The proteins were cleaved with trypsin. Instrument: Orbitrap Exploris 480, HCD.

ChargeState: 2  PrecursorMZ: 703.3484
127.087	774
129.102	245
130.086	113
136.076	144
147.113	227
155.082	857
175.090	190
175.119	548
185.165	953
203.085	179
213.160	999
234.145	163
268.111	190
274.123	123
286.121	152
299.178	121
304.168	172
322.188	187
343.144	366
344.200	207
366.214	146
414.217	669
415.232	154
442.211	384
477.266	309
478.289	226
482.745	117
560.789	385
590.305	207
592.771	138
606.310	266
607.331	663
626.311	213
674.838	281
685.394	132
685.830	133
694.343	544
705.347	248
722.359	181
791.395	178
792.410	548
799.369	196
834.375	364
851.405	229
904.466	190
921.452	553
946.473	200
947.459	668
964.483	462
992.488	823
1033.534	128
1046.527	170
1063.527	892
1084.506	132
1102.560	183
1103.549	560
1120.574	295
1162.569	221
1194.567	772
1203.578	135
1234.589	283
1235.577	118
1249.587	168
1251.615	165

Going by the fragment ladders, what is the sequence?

The precursor sits at m/z 703.3484 with charge 2+, so the neutral mass is 1404.682 Da.

y ions, from the C-terminus, starting at water plus a proton (19.018):
y1 175.119: +156.101 = R
y2 322.188: +147.069 = F
y3 478.289: +156.101 = R
y4 607.331: +129.042 = E
y5 722.359: +115.028 = D
y6 851.405: +129.046 = E
y7 964.483: +113.078 = L/I
y(n) 1120.574: +156.091 = a gap consistent with R, or G + V
y(n) 1251.615: +131.041 = M
From the last y ion to the whole peptide (MH+): 154.07 = a gap consistent with G + P

Stepping through the b ions from the N-terminus, beginning from a proton (1.007):
b2 155.082: +154.075 = a gap consistent with G + P
b3 286.121: +131.039 = M
b4 343.144: +57.023 = G
b5 442.211: +99.067 = V
b(n) 799.369: +357.158 = an unresolved gap
b(n) 1084.506: +285.137 = a gap consistent with E + R, or V + W
Spacing between the final b ion and MH+ minus water: 303.17 = a gap consistent with F + R

Combined: [154.075 Da]MGVLEDERFR. These steps give only the mass of each gap. Mass does not tell L from I, so L stands for either.

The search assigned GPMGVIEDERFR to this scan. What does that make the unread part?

GP accounts for the 154.075 gap (calc. 154.074).
Its calculated mass is 1404.682 Da, and the precursor gives 1404.682.

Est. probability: 0.99
Ions assigned:
b2	155.082
a2	127.087
a5	414.217
y7-17	947.459
y4	607.331
y9-17	1103.549
y1	175.119
prec-18^2	694.343
y7	964.483
y9^2	560.789
b5	442.211
b4	343.144
y6-17	834.375
y9	1120.574
y10-17	1234.589
y11^2	674.838
y6	851.405
y3	478.289
y10^2	626.311
y4-17	590.305
y7-18	946.473
b8	799.369
b3-18	268.111
y2	322.188
y9-18	1102.560
y5	722.359
y8-17	1046.527
y10	1251.615
b3	286.121
b10	1084.506
y7^2	482.745
Another precursor seems to contribute: VLMAAESVESGVSK, charge 2, m/z 703.86; its peaks: y1 147.113, b2 213.160, y2 234.145, b3 344.200, y5 477.266, y6 606.310, y8 792.410, y9 921.452, y10 992.488, y11 1063.527, y12 1194.567